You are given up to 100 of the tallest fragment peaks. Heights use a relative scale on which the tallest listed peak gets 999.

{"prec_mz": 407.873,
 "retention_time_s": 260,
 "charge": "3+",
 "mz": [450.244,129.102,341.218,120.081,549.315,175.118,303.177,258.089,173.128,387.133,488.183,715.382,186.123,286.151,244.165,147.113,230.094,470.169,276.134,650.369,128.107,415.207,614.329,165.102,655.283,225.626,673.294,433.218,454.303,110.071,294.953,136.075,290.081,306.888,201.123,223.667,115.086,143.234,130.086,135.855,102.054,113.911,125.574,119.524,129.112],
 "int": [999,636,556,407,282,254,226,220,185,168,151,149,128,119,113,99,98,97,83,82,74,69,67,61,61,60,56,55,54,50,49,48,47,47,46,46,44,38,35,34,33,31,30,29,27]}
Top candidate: GKPC[Carbamidomethyl]ETVFQR
Match confidence: very high, 99%
Runners-up: none
Elemental formula: C52H84N16O16S
Theoretical neutral mass: 1220.5972 Da
Share of listed intensity explained: 59%
Cleavages seen: 5 of 9
Measured neutral mass: 1220.597 Da
Residues the ladder does not order: G1-K2, P3-T6
Annotated peaks:
mz,ion
102.054,imm E
120.081,imm F
129.112,imm R
173.128,internal TV-CO
175.118,y1
186.123,b2
201.123,internal TV
225.626,y3(2+)
230.094,internal PC[Carbamidomethyl]-CO
258.089,internal PC[Carbamidomethyl]
276.134,internal FQ
286.151,y2-NH3
290.081,internal C[Carbamidomethyl]E
303.177,y2
387.133,internal PC[Carbamidomethyl]E
433.218,y3-NH3
450.244,y3
488.183,internal PC[Carbamidomethyl]ET
549.315,y4
655.283,b6-H2O
673.294,b6

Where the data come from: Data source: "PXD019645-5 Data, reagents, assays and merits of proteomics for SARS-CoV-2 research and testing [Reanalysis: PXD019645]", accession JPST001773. Proteins were proteolysed with trypsin. The spectra were recorded on Orbitrap Fusion Lumos.